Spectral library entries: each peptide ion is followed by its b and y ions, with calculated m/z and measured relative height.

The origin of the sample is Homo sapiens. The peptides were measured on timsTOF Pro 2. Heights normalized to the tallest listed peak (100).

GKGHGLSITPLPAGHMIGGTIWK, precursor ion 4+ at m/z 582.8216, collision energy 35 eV
319.174[100](b(7)++) 333.192[75](y(2)) 380.204[47](b(4)) 437.226[42](b(5)) 446.276[23](y(3))
531.309[51](b(11)++) 547.324[25](y(4)) 550.289[42](y(10)++) 550.310[10](b(6)) 634.334[23](y(12)++)
637.342[22](b(7)) 661.367[10](y(6)) 750.426[10](b(8)) 774.451[46](y(7)) 834.456[56](b(17)++)
851.473[29](b(9)) 891.478[11](b(19)++) 905.491[28](y(8)) 1043.567[24](y(20)++) 1170.609[28](y(11))
1267.662[38](y(12)) 1286.722[64](b(14))

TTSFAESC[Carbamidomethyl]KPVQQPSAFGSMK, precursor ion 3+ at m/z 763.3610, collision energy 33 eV
278.153[29](y(2)) 290.135[59](b(3)) 365.185[26](y(3)) 412.702[50](y(8)++) 422.207[16](y(4))
437.203[44](b(4)) 476.731[45](y(9)++) 508.240[59](b(5)) 540.761[31](y(10)++) 569.275[27](y(5))
604.784[24](b(11)++) 637.283[22](b(6)) 638.821[9](y(12)++) 640.312[31](y(6)) 668.814[48](b(12)++)
702.869[34](y(13)++) 724.315[30](b(7)) 727.344[24](y(7)) 732.843[32](b(13)++) 782.884[8](y(14)++)
824.397[100](y(8)) 826.400[53](y(15)++) 890.921[39](y(16)++) 926.440[31](y(17)++) 952.456[24](y(9))
999.974[52](y(18)++) 1012.440[7](b(9)) 1043.490[41](y(19)++) 1080.514[19](y(10)) 1094.014[14](y(20)++)
1179.583[27](y(11)) 1208.562[15](b(11)) 1276.635[30](y(12)) 1336.620[9](b(12)) 1464.679[27](b(13))

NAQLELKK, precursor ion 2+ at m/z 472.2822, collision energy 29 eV
275.208[22](y(2)) 427.230[89](b(4)) 517.334[100](y(4)) 556.273[52](b(5)) 630.419[87](y(5))
758.477[52](y(6))

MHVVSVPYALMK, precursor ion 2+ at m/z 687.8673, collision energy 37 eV
269.107[48](b(2)) 278.153[33](y(2)) 368.175[100](b(3)) 391.237[16](y(3)) 462.274[99](y(4))
467.243[60](b(4)) 554.276[29](b(5)) 625.338[32](y(5)) 653.344[53](b(6)) 722.391[33](y(6))
821.459[16](y(7)) 908.491[63](y(8)) 913.460[95](b(8)) 1007.559[13](y(9)) 1097.581[37](b(10))
1106.628[53](y(10))

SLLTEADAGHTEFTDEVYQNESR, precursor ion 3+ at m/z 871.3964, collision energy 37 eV
262.151[38](y(2)) 314.207[21](b(3)) 398.683[54](y(6)++) 415.255[9](b(4)) 448.217[41](y(7)++)
505.237[61](y(4)) 512.738[51](y(8)++) 544.298[21](b(5)) 613.288[38](b(12)++) 615.335[57](b(6))
633.295[89](y(5)) 730.362[40](b(7)) 794.860[10](b(15)++) 796.358[100](y(6)) 809.355[30](y(13)++)
877.884[38](y(14)++) 895.427[31](y(7)) 941.914[10](y(16)++) 999.427[25](y(17)++) 1024.469[50](y(8))
1034.946[48](y(18)++) 1099.467[96](y(19)++) 1139.496[36](y(9)) 1149.991[61](y(20)++) 1206.533[38](y(21)++)
1225.570[32](b(12)) 1240.544[83](y(10)) 1372.638[25](b(13)) 1473.686[19](b(14)) 1516.655[11](y(12))
1617.703[9](y(13))

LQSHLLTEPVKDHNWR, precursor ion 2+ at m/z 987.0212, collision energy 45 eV
466.241[85](b(4)) 579.325[100](b(5)) 612.300[19](y(4)) 692.409[37](b(6)) 727.327[26](y(5))
922.499[51](b(8)) 1051.543[10](y(8)) 1118.620[35](b(10)) 1180.586[22](y(9)) 1281.633[19](y(10))
1361.742[22](b(12)) 1394.718[38](y(11)) 1498.801[9](b(13)) 1507.802[10](y(12))

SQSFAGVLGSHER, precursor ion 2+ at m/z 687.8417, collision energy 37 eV
303.130[65](b(3)) 304.162[25](y(2)) 441.220[59](y(3)) 450.198[86](b(4)) 521.235[20](b(5))
528.253[30](y(4)) 578.257[10](b(6)) 585.274[19](y(5)) 677.325[58](b(7)) 698.358[47](y(6))
797.426[38](y(7)) 854.448[100](y(8)) 925.485[10](y(9)) 1072.553[22](y(10)) 1159.585[30](y(11))

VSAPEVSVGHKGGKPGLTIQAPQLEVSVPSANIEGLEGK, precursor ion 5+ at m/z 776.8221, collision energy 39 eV
187.108[35](b(2)) 258.145[40](b(3)) 333.177[86](y(3)) 465.748[52](y(9)++) 503.282[66](y(5))
557.791[80](y(11)++) 583.309[23](b(6)) 607.325[64](y(12)++) 632.325[20](y(6)) 745.409[38](y(7))
859.452[75](y(8)) 908.010[30](b(19)++) 930.489[47](y(9)) 1007.558[47](b(21)++) 1017.521[20](y(10))
1056.084[19](b(22)++) 1090.084[25](y(21)++) 1114.574[100](y(11)) 1120.113[19](b(23)++) 1205.627[26](b(13))
1241.177[10](b(25)++) 1300.674[9](y(13)) 1333.722[19](b(14)) 1399.743[32](y(14))

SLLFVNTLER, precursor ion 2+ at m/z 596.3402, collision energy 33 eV
201.123[55](b(2)) 314.207[100](b(3)) 518.293[12](y(4)) 632.336[29](y(5)) 731.405[75](y(6))
878.473[27](y(7)) 991.557[55](y(8))

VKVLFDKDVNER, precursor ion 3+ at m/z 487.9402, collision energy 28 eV
380.701[53](y(6)++) 418.204[29](y(3)) 438.215[46](y(7)++) 473.274[12](b(8)++) 511.749[57](y(8)++)
517.273[60](y(4)) 568.291[89](y(9)++) 617.825[82](y(10)++) 632.300[100](y(5)) 681.872[36](y(11)++)
760.395[37](y(6)) 875.422[45](y(7)) 1022.490[12](y(8)) 1135.574[12](y(9)) 1234.643[9](y(10))

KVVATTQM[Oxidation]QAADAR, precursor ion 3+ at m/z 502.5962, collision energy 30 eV
246.156[67](y(2)) 327.239[54](b(3)) 361.183[100](y(3)) 364.719[11](b(7)++) 398.276[71](b(4))
432.220[86](y(4)) 438.236[9](b(8)++) 499.324[87](b(5)) 503.257[71](y(5)) 504.232[83](y(9)++)
600.372[78](b(6)) 631.316[92](y(6)) 728.430[28](b(7)) 778.351[39](y(7)) 1007.457[17](y(9))

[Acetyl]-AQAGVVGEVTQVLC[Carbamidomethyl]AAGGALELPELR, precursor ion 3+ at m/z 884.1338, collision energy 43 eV
469.241[84](b(5)) 756.425[100](y(6)) 940.546[42](y(8)) 997.568[61](y(9)) 1054.589[18](y(10))

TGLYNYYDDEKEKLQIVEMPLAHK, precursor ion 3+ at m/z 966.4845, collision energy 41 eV
272.160[13](b(3)) 355.209[20](y(3)) 435.224[37](b(4)) 549.267[94](b(5)) 565.346[77](y(5))
639.866[24](y(11)++) 696.386[62](y(6)) 712.330[100](b(6)) 825.429[60](y(7)) 875.393[24](b(7))
924.497[42](y(8)) 930.936[28](b(15)++) 987.478[21](b(16)++) 1012.030[37](y(17)++) 1037.581[70](y(9))
1093.562[69](y(18)++) 1165.640[12](y(10)) 1167.054[45](b(19)++) 1175.093[23](y(19)++) 1215.580[45](b(20)++)
1232.115[21](y(20)++) 1278.724[30](y(11)) 1307.641[11](b(22)++) 1313.646[80](y(21)++)